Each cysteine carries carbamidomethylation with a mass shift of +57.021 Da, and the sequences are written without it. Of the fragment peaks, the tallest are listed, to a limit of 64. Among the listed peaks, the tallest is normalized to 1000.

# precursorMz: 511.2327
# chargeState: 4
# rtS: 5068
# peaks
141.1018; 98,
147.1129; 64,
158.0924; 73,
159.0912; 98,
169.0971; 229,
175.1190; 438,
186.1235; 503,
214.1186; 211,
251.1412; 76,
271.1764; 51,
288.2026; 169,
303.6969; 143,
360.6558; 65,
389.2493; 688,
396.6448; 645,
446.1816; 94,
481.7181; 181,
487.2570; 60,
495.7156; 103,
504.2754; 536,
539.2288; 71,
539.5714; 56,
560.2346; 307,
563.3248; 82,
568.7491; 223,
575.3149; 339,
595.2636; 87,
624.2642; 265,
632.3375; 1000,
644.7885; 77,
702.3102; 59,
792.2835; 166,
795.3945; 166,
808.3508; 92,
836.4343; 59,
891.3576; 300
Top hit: RCADELASCDLSM[Oxidation]QTIR
Chance of being right: 60%
Measured neutral mass: 2040.902 Da
Identified fragments: y3 (389.25) | y3-H2O^2 (186.12) | y1 (175.12) | y2 (288.20) | y1-NH3 (158.09) | y2-NH3 (271.18)

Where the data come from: The sample analysed here came from Streptococcus mutans serotype C. Sample conditions: material: cytoplasmic membrane; medium: Terleckyj defined medium; genotype: srtA deletion. Protease used: trypsin. Measured on Q Exactive HF.